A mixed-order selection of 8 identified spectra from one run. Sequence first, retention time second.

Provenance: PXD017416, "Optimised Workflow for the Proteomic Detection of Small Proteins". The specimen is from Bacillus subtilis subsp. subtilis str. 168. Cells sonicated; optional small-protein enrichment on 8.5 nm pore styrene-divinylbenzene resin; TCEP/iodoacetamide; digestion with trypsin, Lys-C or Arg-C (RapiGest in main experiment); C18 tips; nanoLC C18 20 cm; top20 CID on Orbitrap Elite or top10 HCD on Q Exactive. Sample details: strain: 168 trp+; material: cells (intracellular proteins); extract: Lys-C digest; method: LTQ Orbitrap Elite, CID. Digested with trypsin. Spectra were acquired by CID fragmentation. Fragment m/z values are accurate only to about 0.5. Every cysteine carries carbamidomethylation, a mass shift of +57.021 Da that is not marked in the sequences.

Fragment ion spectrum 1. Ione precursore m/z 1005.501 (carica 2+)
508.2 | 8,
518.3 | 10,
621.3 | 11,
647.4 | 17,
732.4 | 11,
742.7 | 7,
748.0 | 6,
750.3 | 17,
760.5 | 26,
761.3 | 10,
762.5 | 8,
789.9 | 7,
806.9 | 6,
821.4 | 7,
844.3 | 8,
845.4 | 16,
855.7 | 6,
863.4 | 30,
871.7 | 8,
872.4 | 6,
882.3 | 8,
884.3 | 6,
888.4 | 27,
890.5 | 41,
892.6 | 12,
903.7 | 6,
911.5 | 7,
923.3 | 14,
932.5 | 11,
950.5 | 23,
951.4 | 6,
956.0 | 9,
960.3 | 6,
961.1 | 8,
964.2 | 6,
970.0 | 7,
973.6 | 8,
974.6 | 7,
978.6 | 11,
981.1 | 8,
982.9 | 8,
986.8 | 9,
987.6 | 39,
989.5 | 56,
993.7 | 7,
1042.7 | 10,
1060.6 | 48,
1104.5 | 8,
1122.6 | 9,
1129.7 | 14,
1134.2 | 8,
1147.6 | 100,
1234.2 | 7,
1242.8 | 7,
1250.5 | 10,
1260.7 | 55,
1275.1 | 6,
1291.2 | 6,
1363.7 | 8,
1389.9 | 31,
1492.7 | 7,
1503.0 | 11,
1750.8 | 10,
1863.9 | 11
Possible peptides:
- SYEQLELSATQIEEELK (0.99)
Peak labels: 508.2 [b4+] | 518.3 [y4+] | 621.3 [b5+] | 647.4 [y5+] | 732.4 [b6-H2O+] | 750.3 [b6+] | 760.5 [y6+] | 845.4 [b7-H2O+] | 863.4 [b7+] | 888.4 [y7+] | 932.5 [b8-H2O+] | 950.5 [b8+] | 951.4 [b8+ isotope] | 989.5 [y8+] | 1060.6 [y9+] | 1104.5 [b10-H2O+] | 1122.6 [b10+] | 1129.7 [y10-H2O+] | 1147.6 [y10+] | 1242.8 [y11-H2O+] | 1250.5 [b11+] | 1260.7 [y11+] | 1363.7 [b12+] | 1389.9 [y12+] | 1492.7 [b13+] | 1503.0 [y13+] | 1750.8 [b15+] | 1863.9 [b16+]
Eluted at 51.5 min

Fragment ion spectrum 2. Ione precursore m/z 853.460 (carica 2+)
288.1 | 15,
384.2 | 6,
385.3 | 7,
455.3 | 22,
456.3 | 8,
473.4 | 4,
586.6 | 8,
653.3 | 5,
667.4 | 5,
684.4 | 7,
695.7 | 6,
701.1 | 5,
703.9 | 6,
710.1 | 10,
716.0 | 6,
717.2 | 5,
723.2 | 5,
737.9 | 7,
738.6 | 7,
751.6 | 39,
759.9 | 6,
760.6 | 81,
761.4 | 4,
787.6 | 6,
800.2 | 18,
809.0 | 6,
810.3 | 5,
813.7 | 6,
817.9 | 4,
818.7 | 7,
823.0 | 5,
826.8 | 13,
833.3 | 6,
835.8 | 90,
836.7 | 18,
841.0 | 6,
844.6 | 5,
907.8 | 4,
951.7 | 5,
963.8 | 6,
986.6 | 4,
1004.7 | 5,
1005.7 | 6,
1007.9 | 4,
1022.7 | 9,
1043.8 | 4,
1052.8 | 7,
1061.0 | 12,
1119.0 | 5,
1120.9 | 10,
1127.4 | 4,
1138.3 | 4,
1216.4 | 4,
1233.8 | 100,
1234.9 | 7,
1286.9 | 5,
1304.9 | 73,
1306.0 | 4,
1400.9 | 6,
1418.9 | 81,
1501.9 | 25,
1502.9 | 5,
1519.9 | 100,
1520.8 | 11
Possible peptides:
- ELLNTLADHLLANTPA (0.99)
Peak labels: 288.1 [y3+] | 384.2 [y4-H2O+] | 385.3 [y4-NH3+] | 455.3 [y5-H2O+] | 473.4 [y5+] | 586.6 [y6+] | 684.4 [b6+] | 710.1 [b13++] | 751.6 [b14-H2O++] | 760.6 [b14++] | 800.2 [b15-H2O++] | 818.7 [y8-H2O+] | 844.6 [parent-H2O++] | 951.7 [y9+] | 1004.7 [y10-H2O+] | 1005.7 [y10-NH3+] | 1022.7 [y10+] | 1120.9 [b10+] | 1233.8 [b11+] | 1234.9 [b11+ isotope] | 1286.9 [b12-H2O+] | 1304.9 [b12+] | 1306.0 [b12+ isotope] | 1400.9 [b13-H2O+] | 1418.9 [b13+] | 1501.9 [b14-H2O+] | 1519.9 [b14+] | 1520.8 [b14+ isotope]
Eluted at 58.0 min

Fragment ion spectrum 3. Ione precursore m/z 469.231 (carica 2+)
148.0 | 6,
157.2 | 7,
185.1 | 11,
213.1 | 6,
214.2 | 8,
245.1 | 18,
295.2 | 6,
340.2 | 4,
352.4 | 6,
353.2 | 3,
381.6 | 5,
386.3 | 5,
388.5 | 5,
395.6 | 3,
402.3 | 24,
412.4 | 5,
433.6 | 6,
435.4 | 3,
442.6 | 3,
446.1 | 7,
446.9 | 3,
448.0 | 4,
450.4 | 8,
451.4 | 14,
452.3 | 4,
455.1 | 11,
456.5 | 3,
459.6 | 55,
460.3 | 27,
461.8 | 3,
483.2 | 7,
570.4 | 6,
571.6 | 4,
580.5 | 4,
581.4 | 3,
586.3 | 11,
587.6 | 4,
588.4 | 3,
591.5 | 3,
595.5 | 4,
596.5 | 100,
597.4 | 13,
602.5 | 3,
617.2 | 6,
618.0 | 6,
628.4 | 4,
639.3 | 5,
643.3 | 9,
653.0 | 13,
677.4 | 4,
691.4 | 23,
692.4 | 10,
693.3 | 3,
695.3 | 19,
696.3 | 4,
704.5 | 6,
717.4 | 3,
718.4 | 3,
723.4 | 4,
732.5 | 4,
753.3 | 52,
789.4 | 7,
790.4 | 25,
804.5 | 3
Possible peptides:
- AINRMGFE (0.99)
Peak labels: 148.0 [y1+] | 157.2 [a2+] | 185.1 [b2+] | 295.2 [y2+] | 460.3 [parent-H2O++] | 483.2 [y4+] | 586.3 [b5+] | 639.3 [y5+] | 643.3 [b6+] | 753.3 [y6+] | 790.4 [b7+]
Eluted at 23.9 min

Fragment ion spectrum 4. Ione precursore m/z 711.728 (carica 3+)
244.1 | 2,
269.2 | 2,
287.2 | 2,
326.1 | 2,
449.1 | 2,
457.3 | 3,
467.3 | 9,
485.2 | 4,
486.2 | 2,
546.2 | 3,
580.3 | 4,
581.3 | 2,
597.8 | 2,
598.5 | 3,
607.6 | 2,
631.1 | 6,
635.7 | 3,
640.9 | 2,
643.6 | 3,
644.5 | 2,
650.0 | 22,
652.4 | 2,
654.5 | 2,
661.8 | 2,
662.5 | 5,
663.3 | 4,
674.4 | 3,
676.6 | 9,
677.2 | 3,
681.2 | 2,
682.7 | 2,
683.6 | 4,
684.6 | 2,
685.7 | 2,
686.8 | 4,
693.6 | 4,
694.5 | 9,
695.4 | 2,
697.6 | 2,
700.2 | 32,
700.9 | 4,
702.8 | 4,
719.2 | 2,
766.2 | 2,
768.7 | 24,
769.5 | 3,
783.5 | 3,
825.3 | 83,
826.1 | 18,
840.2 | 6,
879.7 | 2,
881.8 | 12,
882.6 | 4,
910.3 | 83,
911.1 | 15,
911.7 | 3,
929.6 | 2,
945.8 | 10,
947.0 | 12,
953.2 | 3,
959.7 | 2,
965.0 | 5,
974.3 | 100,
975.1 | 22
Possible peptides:
- GEGAGIIVLEELEHALARGAK (0.99)
Peak labels: 244.1 [b3+] | 467.3 [b6-H2O+] | 485.2 [b6+] | 580.3 [b7-H2O+] | 581.3 [b7-H2O+ isotope] | 597.8 [y11++] | 650.0 [y19+++] | 662.5 [y12++] | 768.7 [y14++] | 825.3 [y15++] | 881.8 [y16++] | 910.3 [y17++] | 945.8 [y18++] | 974.3 [y19++]
Eluted at 56.8 min

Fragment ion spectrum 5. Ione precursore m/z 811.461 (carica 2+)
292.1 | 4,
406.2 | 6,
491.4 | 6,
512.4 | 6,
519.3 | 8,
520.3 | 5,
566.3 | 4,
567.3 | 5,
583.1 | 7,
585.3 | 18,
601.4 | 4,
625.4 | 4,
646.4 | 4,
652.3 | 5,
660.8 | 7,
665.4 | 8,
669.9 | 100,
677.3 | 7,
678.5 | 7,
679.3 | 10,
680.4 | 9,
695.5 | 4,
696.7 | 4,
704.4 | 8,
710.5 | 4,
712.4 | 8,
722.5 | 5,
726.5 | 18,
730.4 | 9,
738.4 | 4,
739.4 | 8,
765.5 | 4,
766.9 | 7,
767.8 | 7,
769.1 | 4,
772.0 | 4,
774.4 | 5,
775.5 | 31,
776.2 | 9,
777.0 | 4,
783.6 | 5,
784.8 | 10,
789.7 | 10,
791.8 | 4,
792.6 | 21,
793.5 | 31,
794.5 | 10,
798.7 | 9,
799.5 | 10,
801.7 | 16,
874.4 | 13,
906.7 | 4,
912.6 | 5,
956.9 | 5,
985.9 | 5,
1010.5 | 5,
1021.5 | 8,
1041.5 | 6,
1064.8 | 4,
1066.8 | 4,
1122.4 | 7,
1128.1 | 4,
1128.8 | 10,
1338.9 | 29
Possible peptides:
- GIIPISELSSLHVEK (0.99)
Peak labels: 512.4 [y4+] | 625.4 [y5+] | 669.9 [y12++] | 695.5 [y6-NH3+] | 710.5 [b7+] | 712.4 [y6+] | 726.5 [y13++] | 799.5 [y7+] | 912.6 [y8+] | 1128.8 [y10+] | 1338.9 [y12+]
Eluted at 43.9 min

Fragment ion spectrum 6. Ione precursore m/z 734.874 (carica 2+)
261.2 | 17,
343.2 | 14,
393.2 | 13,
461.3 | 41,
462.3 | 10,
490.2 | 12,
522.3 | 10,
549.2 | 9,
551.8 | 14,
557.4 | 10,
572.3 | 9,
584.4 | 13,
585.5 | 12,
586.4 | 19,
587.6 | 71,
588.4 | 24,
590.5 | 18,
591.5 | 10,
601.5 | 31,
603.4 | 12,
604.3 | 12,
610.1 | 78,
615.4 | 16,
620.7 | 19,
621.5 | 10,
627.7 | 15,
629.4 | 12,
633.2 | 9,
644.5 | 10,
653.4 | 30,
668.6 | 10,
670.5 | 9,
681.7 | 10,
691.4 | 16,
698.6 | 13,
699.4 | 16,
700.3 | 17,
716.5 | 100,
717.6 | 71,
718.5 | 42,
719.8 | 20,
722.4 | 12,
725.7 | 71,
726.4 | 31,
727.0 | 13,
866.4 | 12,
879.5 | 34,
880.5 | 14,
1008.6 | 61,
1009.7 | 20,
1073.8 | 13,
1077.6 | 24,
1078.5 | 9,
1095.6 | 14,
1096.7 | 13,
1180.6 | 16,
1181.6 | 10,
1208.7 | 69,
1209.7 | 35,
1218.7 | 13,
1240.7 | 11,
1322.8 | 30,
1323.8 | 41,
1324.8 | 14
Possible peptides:
- YSPVRFEESINK (0.99)
Peak labels: 261.2 [y2+] | 461.3 [y4+] | 462.3 [y4+ isotope] | 572.3 [y5-H2O+] | 586.4 [b5-NH3+] | 590.5 [y5+] | 603.4 [b5+] | 610.1 [y10++] | 725.7 [parent-H2O++] | 866.4 [y7+] | 879.5 [b7+] | 880.5 [b7+ isotope] | 1008.6 [b8+] | 1009.7 [b8+ isotope] | 1077.6 [b9-H2O+] | 1078.5 [b9-H2O+ isotope] | 1095.6 [b9+] | 1208.7 [b10+] | 1209.7 [b10+ isotope] | 1218.7 [y10+] | 1322.8 [b11+]
Eluted at 25.8 min

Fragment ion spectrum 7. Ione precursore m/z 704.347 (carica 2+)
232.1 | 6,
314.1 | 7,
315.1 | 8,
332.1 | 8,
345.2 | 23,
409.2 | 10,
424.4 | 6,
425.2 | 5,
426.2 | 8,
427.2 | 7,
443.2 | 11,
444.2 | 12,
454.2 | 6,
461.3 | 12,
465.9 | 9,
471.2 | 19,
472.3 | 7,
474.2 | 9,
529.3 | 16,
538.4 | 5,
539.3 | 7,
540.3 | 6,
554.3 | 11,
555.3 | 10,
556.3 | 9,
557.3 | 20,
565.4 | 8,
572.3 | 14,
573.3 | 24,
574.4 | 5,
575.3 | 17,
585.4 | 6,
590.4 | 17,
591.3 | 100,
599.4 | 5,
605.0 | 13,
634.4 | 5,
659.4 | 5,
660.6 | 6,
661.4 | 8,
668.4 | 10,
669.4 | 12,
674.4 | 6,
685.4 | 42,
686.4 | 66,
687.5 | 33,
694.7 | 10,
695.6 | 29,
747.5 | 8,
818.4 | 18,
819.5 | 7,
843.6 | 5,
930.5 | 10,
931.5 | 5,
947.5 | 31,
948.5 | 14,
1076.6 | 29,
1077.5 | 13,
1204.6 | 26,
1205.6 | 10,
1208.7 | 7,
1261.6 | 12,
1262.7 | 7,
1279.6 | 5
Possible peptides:
- AQYDRIAEEQGK (0.99)
Peak labels: 314.1 [y3-H2O+] | 315.1 [y3-NH3+] | 332.1 [y3+] | 345.2 [b3-H2O+] | 443.2 [y4-H2O+] | 444.2 [y4-NH3+] | 461.3 [y4+] | 572.3 [y5-H2O+] | 573.3 [y5-NH3+] | 574.4 [y5-NH3+ isotope] | 590.4 [y5+] | 605.0 [y10++] | 634.4 [b5+] | 661.4 [y6+] | 695.6 [parent-H2O++] | 747.5 [b6+] | 818.4 [b7+] | 819.5 [b7+ isotope] | 930.5 [y8+] | 931.5 [y8+ isotope] | 947.5 [b8+] | 948.5 [b8+ isotope] | 1076.6 [b9+] | 1077.5 [b9+ isotope] | 1204.6 [b10+] | 1205.6 [b10+ isotope] | 1208.7 [y10+] | 1261.6 [b11+] | 1262.7 [b11+ isotope]
Eluted at 15.9 min

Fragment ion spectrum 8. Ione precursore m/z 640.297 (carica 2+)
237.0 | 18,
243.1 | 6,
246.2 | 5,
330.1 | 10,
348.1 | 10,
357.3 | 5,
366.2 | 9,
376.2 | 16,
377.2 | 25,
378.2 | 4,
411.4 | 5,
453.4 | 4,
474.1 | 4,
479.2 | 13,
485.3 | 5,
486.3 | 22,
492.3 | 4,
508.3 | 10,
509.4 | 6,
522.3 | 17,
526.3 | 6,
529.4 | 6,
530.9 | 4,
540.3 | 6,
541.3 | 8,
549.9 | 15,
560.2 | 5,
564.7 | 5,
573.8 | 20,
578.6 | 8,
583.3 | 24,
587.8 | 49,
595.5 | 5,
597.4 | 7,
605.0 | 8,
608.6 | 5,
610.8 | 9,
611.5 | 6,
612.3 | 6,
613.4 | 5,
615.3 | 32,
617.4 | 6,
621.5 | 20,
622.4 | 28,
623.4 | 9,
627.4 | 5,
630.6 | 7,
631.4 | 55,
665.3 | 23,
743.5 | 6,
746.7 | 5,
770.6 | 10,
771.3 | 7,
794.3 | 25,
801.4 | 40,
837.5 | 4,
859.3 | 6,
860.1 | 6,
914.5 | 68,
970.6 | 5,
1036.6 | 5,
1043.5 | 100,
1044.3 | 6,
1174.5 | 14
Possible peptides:
- DKLEEWIEMS (0.99)
Peak labels: 237.0 [y2+] | 348.1 [y3-H2O+] | 357.3 [b3+] | 366.2 [y3+] | 479.2 [y4+] | 486.3 [b4+] | 522.3 [b8++] | 573.8 [y9-H2O++] | 587.8 [b9++] | 615.3 [b5+] | 631.4 [parent-H2O++] | 665.3 [y5+] | 794.3 [y6+] | 801.4 [b6+] | 914.5 [b7+] | 1036.6 [y8+] | 1043.5 [b8+] | 1044.3 [b8+ isotope] | 1174.5 [b9+]
Eluted at 49.8 min